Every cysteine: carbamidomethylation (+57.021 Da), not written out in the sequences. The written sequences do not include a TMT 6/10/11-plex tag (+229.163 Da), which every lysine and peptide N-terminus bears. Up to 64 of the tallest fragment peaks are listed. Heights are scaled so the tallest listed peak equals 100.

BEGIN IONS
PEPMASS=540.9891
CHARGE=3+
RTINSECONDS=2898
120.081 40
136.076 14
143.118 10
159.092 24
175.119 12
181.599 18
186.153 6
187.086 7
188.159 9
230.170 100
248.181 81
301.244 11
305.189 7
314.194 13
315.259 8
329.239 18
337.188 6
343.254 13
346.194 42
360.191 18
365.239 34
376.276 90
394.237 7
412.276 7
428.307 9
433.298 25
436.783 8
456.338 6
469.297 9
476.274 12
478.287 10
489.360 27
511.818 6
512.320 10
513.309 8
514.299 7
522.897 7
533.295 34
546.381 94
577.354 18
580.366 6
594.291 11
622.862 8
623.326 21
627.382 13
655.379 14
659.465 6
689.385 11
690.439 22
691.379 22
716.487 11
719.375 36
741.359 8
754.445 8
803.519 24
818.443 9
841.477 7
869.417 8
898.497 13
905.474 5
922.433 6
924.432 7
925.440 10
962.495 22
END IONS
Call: VM(ox)GWVSGLGLK
How sure: 99%
Close rivals: none in contention
Modified residues: oxidation on M2; Theoretical neutral mass: 1619.9475 Da; Bond coverage: 10 of 10; Neutral mass: 1619.945 Da; Residues whose order the peaks leave open: none
Fragment annotation:
ion	m/z
Imm-W	159.092
cleaved tag	230.170
a1	301.244
b1	329.239
y1	376.276
b2-64	412.276
b3-64	469.297
b2	476.274
y2	489.360
b3	533.295
y3	546.381
b4-64	655.379
y4	659.465
a4	691.379
y5	716.487
b4	719.375
b5-64	754.445
y6	803.519
b5	818.443
b6-64	841.477
b7-64	898.497
b6	905.474
b7	962.495

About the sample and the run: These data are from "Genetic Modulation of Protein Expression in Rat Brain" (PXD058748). The sample was taken from Rattus norvegicus. Recorded for this sample: material: whole brain. Digestion: trypsin. The instrument in this experiment was Orbitrap Fusion; ions were fragmented by HCD.